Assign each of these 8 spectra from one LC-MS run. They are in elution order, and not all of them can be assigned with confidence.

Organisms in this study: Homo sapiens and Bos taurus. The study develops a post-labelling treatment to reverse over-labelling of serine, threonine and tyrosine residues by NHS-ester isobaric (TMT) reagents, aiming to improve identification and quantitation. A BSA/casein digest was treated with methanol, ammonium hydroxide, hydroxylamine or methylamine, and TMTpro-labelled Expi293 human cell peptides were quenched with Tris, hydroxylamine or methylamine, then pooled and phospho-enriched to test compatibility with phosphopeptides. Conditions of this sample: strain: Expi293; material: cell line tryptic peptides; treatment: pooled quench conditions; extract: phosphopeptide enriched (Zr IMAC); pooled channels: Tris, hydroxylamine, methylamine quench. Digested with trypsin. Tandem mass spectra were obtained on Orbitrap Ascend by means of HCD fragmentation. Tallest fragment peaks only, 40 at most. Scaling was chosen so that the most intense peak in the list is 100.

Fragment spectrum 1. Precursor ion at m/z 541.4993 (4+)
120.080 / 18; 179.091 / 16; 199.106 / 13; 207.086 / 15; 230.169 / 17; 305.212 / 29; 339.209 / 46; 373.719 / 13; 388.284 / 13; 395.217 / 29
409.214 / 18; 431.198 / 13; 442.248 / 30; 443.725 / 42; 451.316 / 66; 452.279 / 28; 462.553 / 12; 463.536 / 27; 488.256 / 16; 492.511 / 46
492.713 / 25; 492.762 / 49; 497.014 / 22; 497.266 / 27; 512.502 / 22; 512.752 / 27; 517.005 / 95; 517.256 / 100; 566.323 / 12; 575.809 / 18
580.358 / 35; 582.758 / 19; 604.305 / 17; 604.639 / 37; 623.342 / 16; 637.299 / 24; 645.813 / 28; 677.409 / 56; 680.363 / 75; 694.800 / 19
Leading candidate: (+304.21)-FNGGHS(+79.97)PTHS(+79.97)PEK(+304.21)
Match probability: 0.98
Modifications: a TMTpro tag on the N-terminus, phosphorylation on S6, phosphorylation on S10 and a TMTpro tag on K13
Elemental formula: C76[13C]14H139N21[15N]4O32P2
Error: -7.5 ppm
Labelled peaks: immonium F (120.080); internal PT (199.106); intact tag (305.212); y3²⁺ (339.209); y4-H3PO4²⁺ (373.719); b5²⁺ (409.214); y5-H3PO4²⁺ (442.248); b6-H3PO4²⁺ (443.725); y1 (451.316); b1 (452.279); b6²⁺ (492.713); precursor-H3PO4⁴⁺ (517.005); precursor-H3PO4⁴⁺ isotope (517.256); b2 (566.323); y2 (580.358); b8-H2O²⁺ (582.758); b3 (623.342); y3 (677.409); b4 (680.363); b10-H3PO4²⁺ (694.800)

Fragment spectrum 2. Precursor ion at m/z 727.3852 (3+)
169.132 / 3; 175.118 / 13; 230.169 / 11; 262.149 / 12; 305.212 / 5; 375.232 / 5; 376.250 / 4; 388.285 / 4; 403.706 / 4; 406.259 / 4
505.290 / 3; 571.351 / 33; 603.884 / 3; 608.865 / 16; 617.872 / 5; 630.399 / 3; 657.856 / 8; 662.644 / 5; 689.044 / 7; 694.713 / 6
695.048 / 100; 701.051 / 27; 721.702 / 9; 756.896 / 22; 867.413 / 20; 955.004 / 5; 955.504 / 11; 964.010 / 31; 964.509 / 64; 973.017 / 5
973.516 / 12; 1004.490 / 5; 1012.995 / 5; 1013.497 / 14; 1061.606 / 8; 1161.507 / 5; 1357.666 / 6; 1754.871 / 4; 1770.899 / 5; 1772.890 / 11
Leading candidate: (+304.21)-TNTMNGSK(+304.21)S(+79.97)PVISR
Match probability: 0.65
Other possibilities: (+304.21)-TNTMNGS(+79.97)K(+304.21)SPVISR (0.20)
The doubt is over which residue is modified.
Labelled peaks, taking the likeliest candidate: y1 (175.118); y2 (262.149); intact tag (305.212); y3 (375.232); b1 (406.259); y5 (571.351); y9-H3PO4²⁺ (608.865); y9²⁺ (657.856); precursor-H3PO4³⁺ (694.713); precursor-NH3³⁺ (721.702)

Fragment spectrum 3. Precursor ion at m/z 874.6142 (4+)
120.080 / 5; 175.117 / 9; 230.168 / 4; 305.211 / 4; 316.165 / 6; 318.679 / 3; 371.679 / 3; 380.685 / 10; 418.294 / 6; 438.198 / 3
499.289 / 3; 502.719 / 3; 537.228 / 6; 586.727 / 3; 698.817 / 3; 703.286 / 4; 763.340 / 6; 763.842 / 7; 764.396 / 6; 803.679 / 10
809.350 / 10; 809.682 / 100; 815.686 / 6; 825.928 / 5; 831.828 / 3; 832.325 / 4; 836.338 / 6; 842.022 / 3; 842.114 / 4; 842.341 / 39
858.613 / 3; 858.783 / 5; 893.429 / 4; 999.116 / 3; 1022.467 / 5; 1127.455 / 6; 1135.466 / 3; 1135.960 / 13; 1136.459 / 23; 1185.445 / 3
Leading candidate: (+304.21)-GHHVTDSENDEPLNLNAS(+79.97)DSES(+79.97)EELHR
Match probability: 0.20
Other possibilities: (+304.21)-GHHVTDSENDEPLNLNASDS(+79.97)ES(+79.97)EELHR (0.20); (+304.21)-GHHVTDSENDEPLNLNAS(+79.97)DS(+79.97)ESEELHR (0.15)
The doubt is over which residue is modified.
Labelled peaks, taking the likeliest candidate: y1 (175.117); intact tag (305.211); b3²⁺ (318.679); b2 (499.289); b10²⁺ (698.817); b11²⁺ (763.340); b11²⁺ isotope (763.842); y14-H3PO4²⁺ (831.828); y6-H2O (832.325)

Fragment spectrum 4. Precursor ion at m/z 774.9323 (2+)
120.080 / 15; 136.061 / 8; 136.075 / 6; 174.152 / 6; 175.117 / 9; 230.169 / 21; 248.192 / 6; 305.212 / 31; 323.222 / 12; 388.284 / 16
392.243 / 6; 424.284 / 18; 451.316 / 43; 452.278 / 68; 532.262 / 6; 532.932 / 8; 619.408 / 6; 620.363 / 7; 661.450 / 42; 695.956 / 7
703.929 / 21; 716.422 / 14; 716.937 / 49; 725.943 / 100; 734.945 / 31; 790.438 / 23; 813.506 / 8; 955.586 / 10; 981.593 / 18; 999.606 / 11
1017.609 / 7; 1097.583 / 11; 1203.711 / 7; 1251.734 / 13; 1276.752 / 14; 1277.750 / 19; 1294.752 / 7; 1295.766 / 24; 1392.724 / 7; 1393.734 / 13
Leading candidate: (+304.21)-FPATS(+79.97)PLK(+304.21)
Match probability: 0.90
Other possibilities: (+304.21)-FPAT(+79.97)SPLK(+304.21) (0.05)
The doubt is over which residue is modified.
Modifications: a TMTpro tag on the N-terminus, phosphorylation on S5 and a TMTpro tag on K8
Elemental formula: C57[13C]14H116N11[15N]4O20P
Error: -7.1 ppm
Labelled peaks, taking the likeliest candidate: immonium F (120.080); intact tag (305.212); a1 (424.284); y1 (451.316); b1 (452.278); b3 (620.363); y3 (661.450); precursor-H3PO4²⁺ (725.943); b5-H3PO4 (790.438); y7-H3PO4 (999.606); y7 (1097.583)

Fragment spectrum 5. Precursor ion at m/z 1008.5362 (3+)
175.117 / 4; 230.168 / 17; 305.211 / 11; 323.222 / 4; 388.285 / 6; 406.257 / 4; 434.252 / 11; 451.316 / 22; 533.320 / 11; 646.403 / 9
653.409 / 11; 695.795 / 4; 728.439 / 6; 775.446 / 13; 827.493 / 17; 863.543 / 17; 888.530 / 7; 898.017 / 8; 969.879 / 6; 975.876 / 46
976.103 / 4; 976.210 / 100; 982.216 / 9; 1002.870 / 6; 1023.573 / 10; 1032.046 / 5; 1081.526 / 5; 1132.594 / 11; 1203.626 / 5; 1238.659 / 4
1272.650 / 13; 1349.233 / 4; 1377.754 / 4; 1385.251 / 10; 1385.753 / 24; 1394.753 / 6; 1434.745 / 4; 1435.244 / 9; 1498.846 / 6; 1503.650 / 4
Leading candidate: (+304.21)-EVIEIEDAS(+79.97)PTK(+304.21)C(+57.02)PITTK(+304.21)
Match probability: 0.99
Modifications: a TMTpro tag on the N-terminus, phosphorylation on S9, a TMTpro tag on K12, carbamidomethylation on C13 and a TMTpro tag on K18
Elemental formula: C111[13C]21H223N24[15N]6O44PS
Error: -8.3 ppm
Labelled peaks: intact tag (305.211); a1 (406.257); b1 (434.252); y1 (451.316); b2 (533.320); b3 (646.403); y3 (653.409); y7²⁺ (728.439); b4 (775.446); y9²⁺ (827.493); y5 (863.543); b5 (888.530); precursor-H3PO4³⁺ (975.876); precursor-H3PO4³⁺ isotope (976.210); y6 (1023.573); b13-H3PO4²⁺ (1032.046); b7 (1132.594); b8 (1203.626); b9-H3PO4 (1272.650)

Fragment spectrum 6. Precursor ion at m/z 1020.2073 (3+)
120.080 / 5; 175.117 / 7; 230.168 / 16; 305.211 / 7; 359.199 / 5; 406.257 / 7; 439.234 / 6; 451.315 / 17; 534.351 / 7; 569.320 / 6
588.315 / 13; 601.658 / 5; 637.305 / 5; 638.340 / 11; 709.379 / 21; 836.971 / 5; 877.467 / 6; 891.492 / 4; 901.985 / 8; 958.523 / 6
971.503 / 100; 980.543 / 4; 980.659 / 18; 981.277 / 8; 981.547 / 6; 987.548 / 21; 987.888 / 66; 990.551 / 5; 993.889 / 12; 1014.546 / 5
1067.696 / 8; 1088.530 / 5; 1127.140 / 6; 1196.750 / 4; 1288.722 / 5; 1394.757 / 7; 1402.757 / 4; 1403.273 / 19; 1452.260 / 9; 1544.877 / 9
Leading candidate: (+304.21)-TYS(+79.97)APAINAIQGGSFESPK(+304.21)K(+304.21)
Match probability: 0.99
Modifications: a TMTpro tag on the N-terminus, phosphorylation on S3, a TMTpro tag on K19 and a TMTpro tag on K20
Elemental formula: C116[13C]21H220N27[15N]6O42P
Error: -11.7 ppm
Labelled peaks: immonium F (120.080); intact tag (305.211); b1 (406.257); y1 (451.315); y4²⁺ (534.351); b2 (569.320); b3-H3PO4 (638.340); b4-H3PO4 (709.379); y10²⁺ (836.971); b6-H3PO4 (877.467); y3 (980.659); precursor-H3PO4³⁺ (987.548); precursor-H3PO4³⁺ isotope (987.888); b7-H3PO4 (990.551); y4 (1067.696); b7 (1088.530); y9 (1544.877)

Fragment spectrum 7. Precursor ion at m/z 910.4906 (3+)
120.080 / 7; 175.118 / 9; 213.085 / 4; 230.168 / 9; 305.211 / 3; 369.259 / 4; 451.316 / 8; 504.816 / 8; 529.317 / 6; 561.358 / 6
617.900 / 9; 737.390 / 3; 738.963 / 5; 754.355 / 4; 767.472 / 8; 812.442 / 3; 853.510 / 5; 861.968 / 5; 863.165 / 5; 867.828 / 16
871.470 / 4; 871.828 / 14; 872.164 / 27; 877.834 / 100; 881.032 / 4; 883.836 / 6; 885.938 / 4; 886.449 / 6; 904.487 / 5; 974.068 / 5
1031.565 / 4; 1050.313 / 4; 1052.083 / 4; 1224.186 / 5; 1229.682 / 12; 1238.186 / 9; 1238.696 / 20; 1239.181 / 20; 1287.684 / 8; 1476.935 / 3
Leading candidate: (+304.21)-K(+304.21)GVDLLLEGVQGESS(+79.97)PTRR
Match probability: 0.85
Other possibilities: (+304.21)-K(+304.21)GVDLLLEGVQGES(+79.97)SPTRR (0.15)
The doubt is over which residue is modified.
Modifications: a TMTpro tag on the N-terminus, a TMTpro tag on K1 and phosphorylation on S15
Elemental formula: C102[13C]14H200N29[15N]4O39P
Error: -9.9 ppm
Labelled peaks, taking the likeliest candidate: y1 (175.118); intact tag (305.211); b1²⁺ (369.259); b4²⁺ (504.816); y4 (529.317); b5²⁺ (561.358); b6²⁺ (617.900); b8²⁺ (738.963); b9²⁺ (767.472); y15-H3PO4²⁺ (812.442); precursor-H3PO4³⁺ (877.834); b11²⁺ (881.032); precursor-H2O³⁺ (904.487); b13²⁺ (974.068); b15-H3PO4²⁺ (1052.083)

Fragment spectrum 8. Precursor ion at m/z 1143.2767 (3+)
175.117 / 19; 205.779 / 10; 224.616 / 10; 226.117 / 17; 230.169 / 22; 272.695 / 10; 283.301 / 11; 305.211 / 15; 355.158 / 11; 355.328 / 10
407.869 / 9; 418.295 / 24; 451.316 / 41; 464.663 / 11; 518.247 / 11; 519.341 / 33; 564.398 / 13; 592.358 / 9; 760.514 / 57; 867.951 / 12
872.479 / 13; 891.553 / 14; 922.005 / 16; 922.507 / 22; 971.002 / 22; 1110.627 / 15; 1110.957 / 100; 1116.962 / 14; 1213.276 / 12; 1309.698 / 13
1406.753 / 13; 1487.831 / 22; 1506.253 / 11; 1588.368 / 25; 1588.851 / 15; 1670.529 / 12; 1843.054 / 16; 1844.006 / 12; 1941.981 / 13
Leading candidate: (+304.21)-LTPPS(+79.97)PVRSEPQPAVPQELEMPVLK(+304.21)
Match probability: 0.75
Other possibilities: (+304.21)-LTPPSPVRS(+79.97)EPQPAVPQELEMPVLK(+304.21) (0.15)
The doubt is over which residue is modified.
Labelled peaks, taking the likeliest candidate: internal PQ (226.117); intact tag (305.211); internal EPQ (355.158); b1 (418.295); y1 (451.316); b2 (519.341); y2 (564.398); y4 (760.514); b14-H3PO4²⁺ (872.479); y5 (891.553); b15²⁺ (971.002); precursor-H3PO4³⁺ (1110.627); y10 (1487.831)